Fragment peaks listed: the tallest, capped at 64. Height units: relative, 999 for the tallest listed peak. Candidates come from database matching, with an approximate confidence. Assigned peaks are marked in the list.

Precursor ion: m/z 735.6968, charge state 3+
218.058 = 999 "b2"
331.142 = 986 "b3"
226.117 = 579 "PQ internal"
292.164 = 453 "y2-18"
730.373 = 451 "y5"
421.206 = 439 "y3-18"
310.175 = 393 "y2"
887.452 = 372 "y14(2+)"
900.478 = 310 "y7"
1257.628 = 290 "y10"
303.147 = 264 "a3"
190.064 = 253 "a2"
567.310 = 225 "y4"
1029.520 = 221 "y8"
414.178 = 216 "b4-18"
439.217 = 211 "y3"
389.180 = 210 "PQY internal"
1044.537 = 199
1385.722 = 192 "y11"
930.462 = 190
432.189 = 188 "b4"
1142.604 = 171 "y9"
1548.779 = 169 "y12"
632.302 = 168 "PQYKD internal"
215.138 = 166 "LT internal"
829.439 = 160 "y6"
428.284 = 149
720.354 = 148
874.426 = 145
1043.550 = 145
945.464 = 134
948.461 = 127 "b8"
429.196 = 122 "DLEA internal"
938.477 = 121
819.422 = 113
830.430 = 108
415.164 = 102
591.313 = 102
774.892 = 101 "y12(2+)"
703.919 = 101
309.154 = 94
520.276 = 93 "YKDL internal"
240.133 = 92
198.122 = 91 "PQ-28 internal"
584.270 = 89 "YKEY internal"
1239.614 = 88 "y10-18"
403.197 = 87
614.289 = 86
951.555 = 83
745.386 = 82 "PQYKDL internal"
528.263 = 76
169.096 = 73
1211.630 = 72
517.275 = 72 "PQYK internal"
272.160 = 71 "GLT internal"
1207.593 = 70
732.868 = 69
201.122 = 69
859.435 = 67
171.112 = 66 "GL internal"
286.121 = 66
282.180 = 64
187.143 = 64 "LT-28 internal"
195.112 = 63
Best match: C[Carbamidomethyl]GLTPQYKDLEAVYKEYK - 99%
Mods: carbamidomethylation on C1 | Theoretical neutral mass: 2204.0824 Da | Precursor mass error: -6.2 ppm | Explained intensity: 76% | Bonds covered: 14 of 17 | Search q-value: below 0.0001 | Neutral mass: 2204.069 Da | Residues whose order the peaks leave open: C1-G2, P5-Q6, Y17-K18

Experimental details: Species sampled: Flavobacterium johnsoniae UW101. Sample conditions: strain: UW101; material: soluble fraction; extract: SDS-PAGE gel bands, trypsin digest. Proteins were proteolysed with trypsin. The instrument was Orbitrap Fusion Lumos.